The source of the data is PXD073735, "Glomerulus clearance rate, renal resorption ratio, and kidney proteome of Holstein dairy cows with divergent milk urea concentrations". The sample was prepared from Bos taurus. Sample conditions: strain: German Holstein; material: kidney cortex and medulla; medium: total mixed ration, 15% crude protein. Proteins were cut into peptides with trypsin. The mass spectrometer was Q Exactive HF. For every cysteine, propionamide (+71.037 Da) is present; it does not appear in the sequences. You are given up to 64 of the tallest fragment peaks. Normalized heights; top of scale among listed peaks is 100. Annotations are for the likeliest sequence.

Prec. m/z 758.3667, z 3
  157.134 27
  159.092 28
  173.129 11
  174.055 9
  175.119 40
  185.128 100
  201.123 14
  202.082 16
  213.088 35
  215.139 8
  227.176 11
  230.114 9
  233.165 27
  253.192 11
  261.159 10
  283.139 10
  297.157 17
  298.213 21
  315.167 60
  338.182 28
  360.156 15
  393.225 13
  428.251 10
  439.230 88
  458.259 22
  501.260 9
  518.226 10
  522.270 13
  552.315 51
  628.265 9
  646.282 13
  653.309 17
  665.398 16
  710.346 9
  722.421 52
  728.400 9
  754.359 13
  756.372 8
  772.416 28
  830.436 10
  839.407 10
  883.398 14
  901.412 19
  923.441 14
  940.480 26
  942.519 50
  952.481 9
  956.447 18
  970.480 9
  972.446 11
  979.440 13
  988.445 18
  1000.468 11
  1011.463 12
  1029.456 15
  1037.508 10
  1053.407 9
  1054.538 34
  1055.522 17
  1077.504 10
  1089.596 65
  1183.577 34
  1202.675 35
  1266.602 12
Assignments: 175.119 y1, 338.182 y2, 439.230 y3, 552.315 y4, 665.398 y5, 722.421 y6, 1054.538 y8, 1183.577 y9, 988.445 y17++, 185.128 b2, 298.213 b3, 1037.508 y8-NH3, 956.447 y17-CH4SO++, 979.440 y17-H2O++, 157.134 a2, 213.088 int PD, 215.139 int IT, 227.176 int LI, 230.114 int TGA, 360.156 int PDF, 518.226 int PDFGT, 159.092 imm. W
Candidate: IAIPDFGTGAM[Oxidation]ENW[Dioxidation]GLITYR - 90%
Modifications: oxidation on M11 and dioxidation on W14
Calculated mass: 2272.0834 Da
Mass error: -2.3 ppm
Matched intensity: 48%
From protein: Glutamyl aminopeptidase (ENPEP, Q32LQ0)
Neutral mass: 2272.078 Da